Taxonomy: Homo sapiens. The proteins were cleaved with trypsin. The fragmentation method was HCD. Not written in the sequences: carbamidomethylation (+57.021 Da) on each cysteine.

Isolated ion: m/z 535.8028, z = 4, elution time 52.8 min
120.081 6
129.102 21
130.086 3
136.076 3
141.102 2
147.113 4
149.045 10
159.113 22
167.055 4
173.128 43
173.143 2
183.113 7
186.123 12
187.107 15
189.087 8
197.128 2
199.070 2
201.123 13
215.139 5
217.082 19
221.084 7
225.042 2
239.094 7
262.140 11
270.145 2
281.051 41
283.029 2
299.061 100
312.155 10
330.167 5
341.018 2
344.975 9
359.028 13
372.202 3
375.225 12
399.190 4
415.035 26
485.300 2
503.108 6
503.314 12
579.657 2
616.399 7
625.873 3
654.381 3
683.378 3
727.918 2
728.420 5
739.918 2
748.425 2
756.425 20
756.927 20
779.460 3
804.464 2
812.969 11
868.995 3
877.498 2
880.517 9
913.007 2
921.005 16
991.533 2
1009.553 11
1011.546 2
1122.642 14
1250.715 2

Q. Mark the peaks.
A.
y1 +K 147.113
y2 +D 262.140
y3 +L 375.225
y4 +K 503.314
y5 +I 616.399
y6 +Y 779.460
y7 +T 880.517
y8 +E 1009.553
y9 +L 1122.642
y10 +K 1250.715
y10++ 625.873
y11++ +G 654.381
y12++ +F 727.918
y13++ +G 756.425
y14++ +I 812.969
y15++ +E 877.498
y16++ +S 921.005
b2 +VS 187.107
y1-H2O 129.102
y1-NH3 130.086
y4-H2O 485.300
y8-H2O 991.533
y14-NH3++ 804.464
a2 159.113
int LSE-H2O 312.155
int LSE 330.167
Imm-F 120.081
Imm-Y 136.076
y13++ iso1 756.927

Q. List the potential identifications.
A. VSLSEIGFGKLETYIKLDK
Probability correct: 99%

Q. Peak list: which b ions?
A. b2.

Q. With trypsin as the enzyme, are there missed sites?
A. The missed-cleavage count is 2, with no cut after K10 and K16.

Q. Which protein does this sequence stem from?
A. Cyclin-dependent kinase 16 (CDK16, Q00536), residues 152 to 170.

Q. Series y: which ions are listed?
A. y1, y2, y3, y4, y5, y6, y7, y8, y9, y10, y11, y12, y13, y14, y15 and y16.